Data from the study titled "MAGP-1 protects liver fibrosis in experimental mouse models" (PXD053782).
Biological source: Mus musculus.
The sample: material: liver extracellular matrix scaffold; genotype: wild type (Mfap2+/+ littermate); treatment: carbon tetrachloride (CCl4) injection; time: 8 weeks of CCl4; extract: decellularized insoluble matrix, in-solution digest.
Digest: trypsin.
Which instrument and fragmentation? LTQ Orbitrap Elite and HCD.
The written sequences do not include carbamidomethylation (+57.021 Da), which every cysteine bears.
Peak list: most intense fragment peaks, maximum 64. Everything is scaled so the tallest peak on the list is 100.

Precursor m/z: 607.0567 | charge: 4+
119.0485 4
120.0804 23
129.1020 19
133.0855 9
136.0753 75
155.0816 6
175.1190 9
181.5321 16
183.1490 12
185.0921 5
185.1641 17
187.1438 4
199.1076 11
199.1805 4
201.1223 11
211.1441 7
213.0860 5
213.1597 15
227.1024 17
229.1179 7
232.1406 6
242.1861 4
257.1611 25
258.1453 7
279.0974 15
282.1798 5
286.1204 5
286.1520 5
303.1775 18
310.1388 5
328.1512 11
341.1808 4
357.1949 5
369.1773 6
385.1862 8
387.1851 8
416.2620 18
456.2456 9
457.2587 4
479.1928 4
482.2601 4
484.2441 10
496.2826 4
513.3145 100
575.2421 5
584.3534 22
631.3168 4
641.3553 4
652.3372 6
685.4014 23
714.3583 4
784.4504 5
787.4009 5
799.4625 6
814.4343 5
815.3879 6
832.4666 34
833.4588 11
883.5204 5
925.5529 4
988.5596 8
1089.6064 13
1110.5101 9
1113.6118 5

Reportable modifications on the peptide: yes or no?
No, nothing to report.

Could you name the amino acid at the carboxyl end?
R = arginine.

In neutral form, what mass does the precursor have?
First m/z − 1.00728, then × 4: 2424.198 Da.

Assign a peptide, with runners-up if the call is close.
VLLNDGGYYDPETGVFTAPLAGR - 99%

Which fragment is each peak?
mz,ion
175.1190,y1
232.1406,y2
303.1775,y3
416.2620,y4
513.3145,y5
257.1611,y5^2
584.3534,y6
685.4014,y7
832.4666,y8
988.5596,y10
1089.6064,y11
213.1597,b2
1110.5101,b10
286.1520,y3-NH3
652.3372,b7-NH3
815.3879,b8-NH3
185.1641,a2
183.1490,internal PL-CO
185.0921,internal DP-CO
199.1076,internal PE-CO
211.1441,internal PL
213.0860,internal DP
227.1024,internal PE
258.1453,internal TGV
279.0974,internal YD
282.1798,internal APL
310.1388,internal PET-H2O
328.1512,internal PET
387.1851,internal ETGV
456.2456,internal LLND
484.2441,internal PETGV
120.0804,imm(F)
136.0753,imm(Y)

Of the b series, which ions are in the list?
b2 and b10.

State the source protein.
EMILIN-1 (Emilin1, Q99K41), residues 893 to 915.